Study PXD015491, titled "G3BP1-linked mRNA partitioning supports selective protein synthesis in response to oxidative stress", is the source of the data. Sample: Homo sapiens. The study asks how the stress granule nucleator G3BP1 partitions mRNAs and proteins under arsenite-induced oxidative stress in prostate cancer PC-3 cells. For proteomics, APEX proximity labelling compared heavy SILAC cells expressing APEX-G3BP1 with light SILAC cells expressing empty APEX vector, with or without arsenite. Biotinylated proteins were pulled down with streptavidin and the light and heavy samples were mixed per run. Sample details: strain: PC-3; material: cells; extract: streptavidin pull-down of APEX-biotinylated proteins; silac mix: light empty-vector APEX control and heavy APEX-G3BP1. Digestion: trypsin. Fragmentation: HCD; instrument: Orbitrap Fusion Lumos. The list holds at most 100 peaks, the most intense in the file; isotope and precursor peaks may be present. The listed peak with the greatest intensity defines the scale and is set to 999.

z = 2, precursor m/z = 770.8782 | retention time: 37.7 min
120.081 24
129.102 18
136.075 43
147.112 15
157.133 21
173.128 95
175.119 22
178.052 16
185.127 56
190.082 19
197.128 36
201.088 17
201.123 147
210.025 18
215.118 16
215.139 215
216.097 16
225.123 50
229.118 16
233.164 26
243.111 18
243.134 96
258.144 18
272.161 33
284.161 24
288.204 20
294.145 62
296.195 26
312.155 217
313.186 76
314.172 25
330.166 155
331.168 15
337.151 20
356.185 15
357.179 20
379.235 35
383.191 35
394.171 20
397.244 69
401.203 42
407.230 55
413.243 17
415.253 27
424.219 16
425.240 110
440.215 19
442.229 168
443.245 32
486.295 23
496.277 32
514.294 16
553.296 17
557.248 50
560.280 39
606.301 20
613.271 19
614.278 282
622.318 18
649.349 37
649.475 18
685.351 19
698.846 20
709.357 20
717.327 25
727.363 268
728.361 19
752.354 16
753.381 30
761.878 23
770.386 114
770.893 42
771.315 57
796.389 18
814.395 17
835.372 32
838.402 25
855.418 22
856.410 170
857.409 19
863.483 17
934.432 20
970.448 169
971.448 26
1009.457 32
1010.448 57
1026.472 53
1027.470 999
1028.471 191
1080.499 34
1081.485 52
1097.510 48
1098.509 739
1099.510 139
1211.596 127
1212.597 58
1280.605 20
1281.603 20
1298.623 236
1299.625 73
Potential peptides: {"ELSLAGNELGDEGAR(+10)": "99%"}
Modifications: a heavy SILAC label on R15
Formula: C56[13C]6H103N15[15N]4O26
Theoretical neutral mass: 1539.7404 Da
Source protein: Ribonuclease inhibitor (RNH1, P13489)
Residues: 288-302
Residues the ladder does not order: E1-L2, G10-D11, G13-A14
Annotation:
1027.470,y10
1098.509,y11
614.278,y6
727.363,y7
1298.623,y13
312.155,b3-H2O
215.139,a2
1028.471,y10 13C
856.410,y8
970.448,y9
442.229,y4
330.166,b3
201.123,internal-LS
1099.510,y11 13C
1211.596,y12
425.240,b4-H2O
243.134,b2
173.128,internal-LS-CO
313.186,y3
1299.625,y13 13C
1212.597,y12 13C
1010.448,y10-NH3
185.127,y1
1081.485,y11-NH3
225.123,b2-H2O
1080.499,y11-H2O
272.161,internal-SLA
443.245,b4
1009.457,y10-H2O
496.277,b5-H2O
415.253,a4
971.448,y9 13C
838.402,y8-H2O
761.878,precursor-H2O++
357.179,internal-NEL
1280.605,y13-H2O
1281.603,y13-H2O 13C
709.357,y7-H2O
606.301,y12++
685.351,b7
728.361,y7 13C
857.409,y8 13C
243.111,internal-AGN
796.389,b8-H2O
814.395,b8
553.296,b6-H2O
424.219,y4-H2O
331.168,b3 13C